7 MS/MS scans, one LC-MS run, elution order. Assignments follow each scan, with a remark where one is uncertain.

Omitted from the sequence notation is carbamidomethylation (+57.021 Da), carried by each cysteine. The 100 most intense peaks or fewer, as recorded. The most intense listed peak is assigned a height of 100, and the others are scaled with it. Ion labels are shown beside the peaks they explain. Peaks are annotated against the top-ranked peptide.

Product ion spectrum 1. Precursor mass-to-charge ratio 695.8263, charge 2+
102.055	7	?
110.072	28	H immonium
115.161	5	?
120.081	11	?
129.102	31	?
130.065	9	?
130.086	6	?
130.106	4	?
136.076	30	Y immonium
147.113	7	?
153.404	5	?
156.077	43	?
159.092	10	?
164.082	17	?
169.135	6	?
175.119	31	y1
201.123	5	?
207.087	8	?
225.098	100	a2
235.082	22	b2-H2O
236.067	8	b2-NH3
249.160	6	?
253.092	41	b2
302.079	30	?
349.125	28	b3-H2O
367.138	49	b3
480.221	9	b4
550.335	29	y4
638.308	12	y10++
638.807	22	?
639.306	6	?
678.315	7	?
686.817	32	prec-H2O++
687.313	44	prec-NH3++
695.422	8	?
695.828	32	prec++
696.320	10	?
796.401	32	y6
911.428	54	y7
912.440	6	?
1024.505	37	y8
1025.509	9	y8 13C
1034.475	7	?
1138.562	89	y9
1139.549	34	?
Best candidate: N[+0.9840]HNLDMDVLYR (prob. 0.99)
Calculated monoisotopic mass: 1389.6347 Da; Backbone bonds with an ion: 7 of 10

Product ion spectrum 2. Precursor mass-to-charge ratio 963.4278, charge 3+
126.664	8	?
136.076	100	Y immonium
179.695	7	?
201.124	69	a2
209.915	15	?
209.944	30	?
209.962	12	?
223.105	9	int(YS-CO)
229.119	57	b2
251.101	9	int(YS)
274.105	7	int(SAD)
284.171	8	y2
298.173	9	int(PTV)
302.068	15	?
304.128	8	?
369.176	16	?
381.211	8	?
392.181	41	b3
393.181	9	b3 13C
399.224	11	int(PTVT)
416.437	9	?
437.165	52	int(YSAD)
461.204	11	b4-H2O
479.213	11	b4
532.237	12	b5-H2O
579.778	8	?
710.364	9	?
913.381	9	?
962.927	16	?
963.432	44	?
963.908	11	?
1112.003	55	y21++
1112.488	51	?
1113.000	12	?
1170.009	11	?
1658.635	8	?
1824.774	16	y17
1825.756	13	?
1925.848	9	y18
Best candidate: DLYSADPTVTPVDFTSNSSTSDSSEHK at M+1 (prob. 0.70); or DLYSADPTVTPVDFTSN[+0.9840]SSTSDSSEHK (prob. 0.15)

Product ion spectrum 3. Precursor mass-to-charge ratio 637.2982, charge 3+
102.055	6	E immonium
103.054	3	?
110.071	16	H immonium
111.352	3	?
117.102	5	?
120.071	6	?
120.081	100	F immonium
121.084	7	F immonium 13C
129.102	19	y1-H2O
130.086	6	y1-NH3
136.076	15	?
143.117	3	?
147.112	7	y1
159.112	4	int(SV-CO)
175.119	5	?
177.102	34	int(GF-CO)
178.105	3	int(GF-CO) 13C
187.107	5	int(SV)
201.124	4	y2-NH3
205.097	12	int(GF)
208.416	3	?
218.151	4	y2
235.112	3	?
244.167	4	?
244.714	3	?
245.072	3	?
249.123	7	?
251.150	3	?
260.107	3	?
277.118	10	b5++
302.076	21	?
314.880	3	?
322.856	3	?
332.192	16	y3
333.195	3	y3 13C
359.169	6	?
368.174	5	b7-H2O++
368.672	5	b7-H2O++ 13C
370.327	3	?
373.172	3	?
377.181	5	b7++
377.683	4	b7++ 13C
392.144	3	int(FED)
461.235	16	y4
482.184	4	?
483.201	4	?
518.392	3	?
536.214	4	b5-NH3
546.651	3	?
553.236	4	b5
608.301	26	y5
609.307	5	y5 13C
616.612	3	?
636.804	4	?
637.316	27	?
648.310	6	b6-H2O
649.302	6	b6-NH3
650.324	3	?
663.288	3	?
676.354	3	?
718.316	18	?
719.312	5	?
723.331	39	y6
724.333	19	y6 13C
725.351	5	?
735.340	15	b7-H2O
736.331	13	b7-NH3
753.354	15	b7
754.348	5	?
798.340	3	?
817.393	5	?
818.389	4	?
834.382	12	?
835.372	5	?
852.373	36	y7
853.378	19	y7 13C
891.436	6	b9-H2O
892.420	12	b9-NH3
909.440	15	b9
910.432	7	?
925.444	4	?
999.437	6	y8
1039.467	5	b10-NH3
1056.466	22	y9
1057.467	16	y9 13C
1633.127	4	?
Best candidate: QGEHTLSVGFEDFENAK at M+2 (prob. 0.99)
Calculated monoisotopic mass: 1906.8697 Da; Backbone bonds with an ion: 11 of 16

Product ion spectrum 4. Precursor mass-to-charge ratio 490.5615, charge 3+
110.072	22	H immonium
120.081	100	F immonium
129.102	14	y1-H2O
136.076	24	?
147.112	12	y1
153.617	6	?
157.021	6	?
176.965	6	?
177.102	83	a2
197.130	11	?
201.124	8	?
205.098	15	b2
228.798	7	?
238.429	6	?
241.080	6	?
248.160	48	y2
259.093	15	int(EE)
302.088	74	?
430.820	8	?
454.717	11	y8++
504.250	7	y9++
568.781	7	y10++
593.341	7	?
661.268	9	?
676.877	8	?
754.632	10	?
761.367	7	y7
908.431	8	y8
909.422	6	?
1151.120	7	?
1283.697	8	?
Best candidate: GFEEVFGHGFN[+0.9840]TK (prob. 0.95)
Calculated monoisotopic mass: 1468.6623 Da; Backbone bonds with an ion: 7 of 12

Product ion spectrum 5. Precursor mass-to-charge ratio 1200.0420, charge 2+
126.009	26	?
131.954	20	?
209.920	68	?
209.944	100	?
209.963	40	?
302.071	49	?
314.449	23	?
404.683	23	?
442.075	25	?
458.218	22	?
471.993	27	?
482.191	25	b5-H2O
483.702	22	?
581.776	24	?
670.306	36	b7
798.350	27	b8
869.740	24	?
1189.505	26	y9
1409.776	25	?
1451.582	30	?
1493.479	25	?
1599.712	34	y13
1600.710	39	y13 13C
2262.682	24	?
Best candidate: EADPSGIQGPQQFM[+15.9949]FETEVDR at M+2 (prob. 0.50)

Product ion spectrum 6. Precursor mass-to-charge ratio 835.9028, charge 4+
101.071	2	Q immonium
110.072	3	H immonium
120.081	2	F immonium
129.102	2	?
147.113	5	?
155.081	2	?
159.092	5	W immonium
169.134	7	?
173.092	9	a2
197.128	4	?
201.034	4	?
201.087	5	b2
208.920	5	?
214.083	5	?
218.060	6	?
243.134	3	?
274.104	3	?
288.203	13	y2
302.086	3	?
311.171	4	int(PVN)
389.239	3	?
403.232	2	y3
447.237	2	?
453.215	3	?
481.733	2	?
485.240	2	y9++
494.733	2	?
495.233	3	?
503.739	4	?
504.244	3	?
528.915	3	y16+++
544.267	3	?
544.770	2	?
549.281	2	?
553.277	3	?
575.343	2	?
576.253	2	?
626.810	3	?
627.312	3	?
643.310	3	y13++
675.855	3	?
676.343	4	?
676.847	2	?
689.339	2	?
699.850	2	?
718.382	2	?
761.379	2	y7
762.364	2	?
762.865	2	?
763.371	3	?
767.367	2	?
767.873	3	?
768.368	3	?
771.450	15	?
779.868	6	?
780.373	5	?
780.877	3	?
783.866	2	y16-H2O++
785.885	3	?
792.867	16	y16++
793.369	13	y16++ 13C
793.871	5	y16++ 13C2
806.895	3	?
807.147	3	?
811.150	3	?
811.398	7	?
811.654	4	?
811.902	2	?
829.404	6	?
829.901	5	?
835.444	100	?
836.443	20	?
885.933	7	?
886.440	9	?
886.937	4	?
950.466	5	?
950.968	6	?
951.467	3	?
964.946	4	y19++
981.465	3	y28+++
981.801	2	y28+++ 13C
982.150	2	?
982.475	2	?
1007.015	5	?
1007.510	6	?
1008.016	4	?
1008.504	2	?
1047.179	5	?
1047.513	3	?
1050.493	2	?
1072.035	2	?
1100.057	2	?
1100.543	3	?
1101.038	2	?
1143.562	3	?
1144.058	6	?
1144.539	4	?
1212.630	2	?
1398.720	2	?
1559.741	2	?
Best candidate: AEPVNLQFGHFGISAWPSDGATSHAGSVDDLR at M+2 (prob. 0.85)
Calculated monoisotopic mass: 3337.5752 Da; Backbone bonds with an ion: 9 of 31

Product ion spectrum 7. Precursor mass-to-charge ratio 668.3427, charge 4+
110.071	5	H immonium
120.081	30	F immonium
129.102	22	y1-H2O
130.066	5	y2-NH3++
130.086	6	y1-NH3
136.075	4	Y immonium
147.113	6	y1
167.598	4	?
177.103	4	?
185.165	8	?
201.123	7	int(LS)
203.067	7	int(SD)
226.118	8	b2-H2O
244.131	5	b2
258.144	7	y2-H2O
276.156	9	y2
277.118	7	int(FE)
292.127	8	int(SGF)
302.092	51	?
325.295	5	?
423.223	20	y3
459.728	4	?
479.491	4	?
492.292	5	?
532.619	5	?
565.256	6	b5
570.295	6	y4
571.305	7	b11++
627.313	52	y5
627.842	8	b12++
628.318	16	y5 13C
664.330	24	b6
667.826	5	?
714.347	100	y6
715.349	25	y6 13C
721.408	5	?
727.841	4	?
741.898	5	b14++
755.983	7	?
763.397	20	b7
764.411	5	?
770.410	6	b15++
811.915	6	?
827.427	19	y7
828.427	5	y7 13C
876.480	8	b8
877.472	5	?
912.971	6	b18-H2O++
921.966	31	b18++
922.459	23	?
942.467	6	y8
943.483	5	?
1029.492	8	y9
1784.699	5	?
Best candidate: DKGTYVVLAGHLLDGTSDLSGFFEK at M+1 (prob. 0.99)
Calculated monoisotopic mass: 2668.3384 Da; Backbone bonds with an ion: 18 of 24

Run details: organism=Arabidopsis thaliana. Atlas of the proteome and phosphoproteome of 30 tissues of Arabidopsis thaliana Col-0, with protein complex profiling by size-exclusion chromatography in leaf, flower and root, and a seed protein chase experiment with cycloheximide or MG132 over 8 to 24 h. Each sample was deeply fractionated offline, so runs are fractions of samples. Sample conditions: strain: Columbia-0; genotype: wild type. Proteins were digested with trypsin. MS/MS on Q Exactive HF, fragmentation by HCD.